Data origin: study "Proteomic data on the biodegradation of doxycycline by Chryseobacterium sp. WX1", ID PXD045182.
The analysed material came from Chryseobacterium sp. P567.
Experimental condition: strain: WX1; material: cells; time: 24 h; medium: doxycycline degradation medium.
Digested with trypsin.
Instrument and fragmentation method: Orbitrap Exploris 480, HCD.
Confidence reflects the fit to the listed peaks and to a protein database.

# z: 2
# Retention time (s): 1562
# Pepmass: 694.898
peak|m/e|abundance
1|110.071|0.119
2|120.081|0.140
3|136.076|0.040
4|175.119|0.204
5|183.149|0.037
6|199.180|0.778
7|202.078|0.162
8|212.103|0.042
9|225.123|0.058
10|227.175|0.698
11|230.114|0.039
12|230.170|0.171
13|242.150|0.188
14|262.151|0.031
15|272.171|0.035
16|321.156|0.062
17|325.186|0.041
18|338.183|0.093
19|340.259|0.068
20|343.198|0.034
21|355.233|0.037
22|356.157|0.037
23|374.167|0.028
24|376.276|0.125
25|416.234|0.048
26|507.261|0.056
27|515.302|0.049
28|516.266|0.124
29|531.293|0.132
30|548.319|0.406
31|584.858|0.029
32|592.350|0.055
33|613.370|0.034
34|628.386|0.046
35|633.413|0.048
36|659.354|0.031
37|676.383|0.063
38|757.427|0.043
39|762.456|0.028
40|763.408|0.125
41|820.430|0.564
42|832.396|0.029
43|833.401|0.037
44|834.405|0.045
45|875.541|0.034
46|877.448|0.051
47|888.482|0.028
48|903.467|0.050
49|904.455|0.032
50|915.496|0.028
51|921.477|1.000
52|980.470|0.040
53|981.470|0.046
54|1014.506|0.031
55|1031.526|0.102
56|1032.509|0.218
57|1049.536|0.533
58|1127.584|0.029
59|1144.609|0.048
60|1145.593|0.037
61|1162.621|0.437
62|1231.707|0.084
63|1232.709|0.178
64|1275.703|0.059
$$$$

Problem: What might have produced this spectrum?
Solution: ILLQTGSQPIYR
How sure: near certain, 99%

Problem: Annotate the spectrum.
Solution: 136.076 Y immonium, 175.119 y1, 199.180 a2, 212.103 QT-18 internal, 227.175 b2, 230.114 QT internal, 242.150 LQ internal, 321.156 y2-17, 325.186 LQT-18 internal, 338.183 y2, 340.259 b3, 343.198 LQT internal, 355.233 LLQ internal, 374.167 QTGS internal, 516.266 y9-18(2+), 531.293 y4-17, 548.319 y4, 659.354 y5-17, 676.383 y5, 763.408 y6, 820.430 y7, 903.467 y8-18, 904.455 y8-17, 921.477 y8, 1031.526 y9-18, 1032.509 y9-17, 1049.536 y9, 1144.609 y10-18, 1145.593 y10-17, 1162.621 y10, 1275.703 y11

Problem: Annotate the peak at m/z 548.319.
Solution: The ion observed at m/z 548.319 is y4. It represents the last 4 residues (PIYR), charge 1+.